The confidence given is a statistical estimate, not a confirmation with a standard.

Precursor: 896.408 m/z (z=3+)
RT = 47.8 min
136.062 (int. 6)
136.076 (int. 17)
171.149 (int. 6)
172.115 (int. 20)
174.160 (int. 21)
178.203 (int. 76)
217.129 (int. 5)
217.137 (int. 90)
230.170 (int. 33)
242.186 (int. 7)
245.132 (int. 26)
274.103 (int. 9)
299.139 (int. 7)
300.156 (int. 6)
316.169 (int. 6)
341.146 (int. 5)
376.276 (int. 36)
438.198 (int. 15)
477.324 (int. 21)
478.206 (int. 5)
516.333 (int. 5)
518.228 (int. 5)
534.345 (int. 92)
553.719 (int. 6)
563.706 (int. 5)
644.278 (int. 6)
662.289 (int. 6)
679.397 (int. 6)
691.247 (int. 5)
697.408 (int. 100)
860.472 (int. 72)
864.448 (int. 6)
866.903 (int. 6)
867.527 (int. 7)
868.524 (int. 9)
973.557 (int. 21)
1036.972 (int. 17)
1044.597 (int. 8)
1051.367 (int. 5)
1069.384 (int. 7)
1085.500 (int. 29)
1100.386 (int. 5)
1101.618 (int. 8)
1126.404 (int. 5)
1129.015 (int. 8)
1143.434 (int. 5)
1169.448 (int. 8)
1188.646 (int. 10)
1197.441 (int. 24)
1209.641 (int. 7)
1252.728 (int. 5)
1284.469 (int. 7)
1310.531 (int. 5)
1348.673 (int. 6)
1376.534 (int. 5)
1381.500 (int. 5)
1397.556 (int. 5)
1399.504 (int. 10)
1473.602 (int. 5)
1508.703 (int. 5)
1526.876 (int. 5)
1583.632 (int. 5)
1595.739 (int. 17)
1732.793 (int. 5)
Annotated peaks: 376.276 is y1 +K[TMT6plex]; 477.324 is y2 +T; 534.345 is y3 +G; 697.408 is y4 +Y; 860.472 is y5 +Y; 973.557 is y6 +L; 1044.597 is y7 +A; 1101.618 is y8 +G; 1188.646 is y9 +S; 1348.673 is y10 +C[Carbamidomethyl]; 1508.703 is y11 +C[Carbamidomethyl]; 1595.739 is y12 +S; 1732.793 is y13 +H; 866.903 is y13^2; 1036.972 is y16^2 +PQD; 1085.500 is y17^2 +P; 1129.015 is y18^2 +S; 245.132 is b2 +ML; 316.169 is b3 +A; 518.228 is b5 +DS; 516.333 is y3-18; 679.397 is y4-18; 217.137 is a2; 274.103 is internal ADS; 300.156 is internal LAD; 341.146 is internal PQD; 438.198 is internal PPQD; 478.206 is internal PQDH; 662.289 is internal PPQDHS; 136.076 is imm. Y; 230.170 is whole tag
Rank 1: MLADSPPQDHSC[Carbamidomethyl]C[Carbamidomethyl]SGALYYGTK[TMT6plex] (confidence 0.99)
Modified residues: carbamidomethylation on C12, carbamidomethylation on C13 and a TMT 6/10/11-plex tag on K22
Chemical formula: C111[13C]4H176N29[15N]O38S3
Calculated mass: 2686.2028 Da
Cleavages seen: 18 of 21
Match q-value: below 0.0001
Species: Mus musculus
Residues the ladder does not order: M1-L2, P7-D9

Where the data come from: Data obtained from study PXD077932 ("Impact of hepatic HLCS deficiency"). Organism of origin: Mus musculus. The sample: run type: fraction series; material: liver; genotype: Hlcs floxed; time: 24 h fasted; tmt mix: eGFP-injected control and iCre-injected Hlcs liver knockout; fraction: 17. The protease used was trypsin. The measurements used Orbitrap Fusion Lumos as the mass spectrometer and HCD for fragmentation.